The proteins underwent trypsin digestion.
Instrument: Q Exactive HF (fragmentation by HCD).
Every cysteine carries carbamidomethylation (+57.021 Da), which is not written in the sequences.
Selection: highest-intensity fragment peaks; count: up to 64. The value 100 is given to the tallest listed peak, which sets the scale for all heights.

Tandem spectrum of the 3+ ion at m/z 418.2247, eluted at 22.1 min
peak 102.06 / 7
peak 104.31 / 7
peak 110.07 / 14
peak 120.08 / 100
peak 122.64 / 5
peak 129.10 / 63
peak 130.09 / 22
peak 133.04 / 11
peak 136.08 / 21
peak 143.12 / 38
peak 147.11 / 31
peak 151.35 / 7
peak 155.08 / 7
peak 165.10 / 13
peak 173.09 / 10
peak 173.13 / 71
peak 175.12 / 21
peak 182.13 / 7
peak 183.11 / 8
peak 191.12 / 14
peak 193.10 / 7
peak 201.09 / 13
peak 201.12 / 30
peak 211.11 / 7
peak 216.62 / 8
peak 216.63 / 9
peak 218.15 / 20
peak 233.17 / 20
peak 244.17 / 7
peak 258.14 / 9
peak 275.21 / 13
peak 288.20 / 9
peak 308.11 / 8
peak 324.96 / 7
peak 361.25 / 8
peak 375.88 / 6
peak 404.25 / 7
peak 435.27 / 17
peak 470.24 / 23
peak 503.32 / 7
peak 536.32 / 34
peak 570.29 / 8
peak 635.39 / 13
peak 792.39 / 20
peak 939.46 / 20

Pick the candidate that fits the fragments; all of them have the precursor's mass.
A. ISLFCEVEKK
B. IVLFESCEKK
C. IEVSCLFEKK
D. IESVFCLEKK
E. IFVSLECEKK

A (ISLFCEVEKK). Matched ions (b and y): 9 for A, 4 for B, 4 for C, 4 for D and 4 for E.

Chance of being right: 0.99
Fragment annotation: [(147.11, "y1"), (275.21, "y2"), (404.25, "y3"), (503.32, "y4"), (792.39, "y6"), (939.46, "y7"), (470.24, "y7^2+"), (570.29, "y9^2+"), (201.12, "b2"), (129.10, "y1-H2O"), (130.09, "y1-NH3"), (183.11, "b2-H2O"), (173.13, "a2"), (258.14, "internal EK"), (308.11, "internal FC"), (102.06, "imm E"), (120.08, "imm F"), (133.04, "imm C(cam)")]